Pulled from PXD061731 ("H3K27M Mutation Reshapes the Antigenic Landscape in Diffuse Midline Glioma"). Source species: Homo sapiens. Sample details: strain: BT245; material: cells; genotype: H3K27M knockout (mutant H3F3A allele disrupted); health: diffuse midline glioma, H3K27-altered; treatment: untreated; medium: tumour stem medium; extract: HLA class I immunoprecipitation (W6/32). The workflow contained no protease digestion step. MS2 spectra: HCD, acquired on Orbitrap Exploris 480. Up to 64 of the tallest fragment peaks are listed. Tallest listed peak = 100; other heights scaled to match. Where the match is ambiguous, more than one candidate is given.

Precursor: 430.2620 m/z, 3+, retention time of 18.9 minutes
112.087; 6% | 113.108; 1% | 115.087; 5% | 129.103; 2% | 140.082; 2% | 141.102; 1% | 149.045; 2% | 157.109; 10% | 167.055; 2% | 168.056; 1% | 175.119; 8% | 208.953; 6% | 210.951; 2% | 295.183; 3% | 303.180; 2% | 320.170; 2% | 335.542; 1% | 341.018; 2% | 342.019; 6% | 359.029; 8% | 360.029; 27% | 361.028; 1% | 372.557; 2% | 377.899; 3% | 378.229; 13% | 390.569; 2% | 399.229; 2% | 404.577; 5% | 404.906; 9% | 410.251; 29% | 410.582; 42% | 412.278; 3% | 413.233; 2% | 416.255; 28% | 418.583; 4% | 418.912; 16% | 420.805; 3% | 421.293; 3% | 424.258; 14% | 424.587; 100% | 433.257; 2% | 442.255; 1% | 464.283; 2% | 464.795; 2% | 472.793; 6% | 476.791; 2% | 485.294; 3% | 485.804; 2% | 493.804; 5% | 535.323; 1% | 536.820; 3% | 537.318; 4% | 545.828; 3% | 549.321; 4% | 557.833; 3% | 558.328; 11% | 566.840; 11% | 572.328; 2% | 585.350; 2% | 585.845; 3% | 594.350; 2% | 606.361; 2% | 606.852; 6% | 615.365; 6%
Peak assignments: 112.087 (R-NH3 immonium), 157.109 (y1-H2O), 175.119 (y1), 295.183 (b4++), 303.180 (y2), 320.170 (b2), 378.229 (y8+++), 424.258 (precursor-H2O+++), 424.587 (precursor-NH3+++), 433.257 (b3), 442.255 (y3-NH3), 476.791 (y7-NH3++), 485.294 (b7-NH3++), 493.804 (b7++), 549.321 (b8-NH3++), 557.833 (b8++), 558.328 (y8-NH3++), 566.840 (y8++), 572.328 (b4-NH3)
Best candidate: RYIRLQRQR (0.99)
Mods: none; Formula: C55H97N23O13; Calculated mass: 1287.7636 Da; Error: +0.4 ppm; Cleavages seen: 6 of 8; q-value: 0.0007; Taxon: Homo sapiens; Residues the ladder does not order: L5-R7